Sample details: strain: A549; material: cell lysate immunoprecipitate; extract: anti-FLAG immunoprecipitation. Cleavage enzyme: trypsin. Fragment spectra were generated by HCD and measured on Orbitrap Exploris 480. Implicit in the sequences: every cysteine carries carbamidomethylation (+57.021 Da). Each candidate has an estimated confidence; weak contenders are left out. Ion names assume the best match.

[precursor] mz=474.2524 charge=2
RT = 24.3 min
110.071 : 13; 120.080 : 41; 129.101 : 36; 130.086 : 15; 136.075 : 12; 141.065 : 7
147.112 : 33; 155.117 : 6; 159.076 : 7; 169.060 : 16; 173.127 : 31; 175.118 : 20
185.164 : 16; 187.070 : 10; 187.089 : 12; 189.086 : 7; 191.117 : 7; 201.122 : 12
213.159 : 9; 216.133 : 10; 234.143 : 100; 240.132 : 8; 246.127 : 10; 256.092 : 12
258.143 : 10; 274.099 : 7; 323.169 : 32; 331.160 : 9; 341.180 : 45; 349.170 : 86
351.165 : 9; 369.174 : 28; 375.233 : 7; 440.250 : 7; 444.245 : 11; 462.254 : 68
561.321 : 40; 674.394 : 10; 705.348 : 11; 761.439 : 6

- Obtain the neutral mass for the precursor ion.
  The m/z less the proton mass (1.00728), all multiplied by 2, is 946.490 Da.

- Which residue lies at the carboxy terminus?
  Lysine (K)

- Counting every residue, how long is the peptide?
  9 amino acid residues.

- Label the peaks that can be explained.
  y1 +K (147.112) | y2 +S (234.143) | y3 +N[+0.9840] (349.170) | y4 +I (462.254) | y5 +V (561.321) | y7 +SL (761.439) | b2 +EG (187.070) | b3 +S (274.099) | y1-H2O (129.101) | y1-NH3 (130.086) | y2-H2O (216.133) | y3-H2O (331.160) | y4-H2O (444.245) | b2-H2O (169.060) | b3-H2O (256.092) | b4-H2O (369.174) | a2 (159.076) | SL-CO internal (173.127) | LV-CO internal (185.164) | SL internal (201.122) | LV internal (213.159) | GSL-H2O internal (240.132) | GSL internal (258.143)

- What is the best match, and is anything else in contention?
  EGSLVIN[+0.9840]SK [0.99]

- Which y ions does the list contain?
  y1, y2, y3, y4, y5 and y7.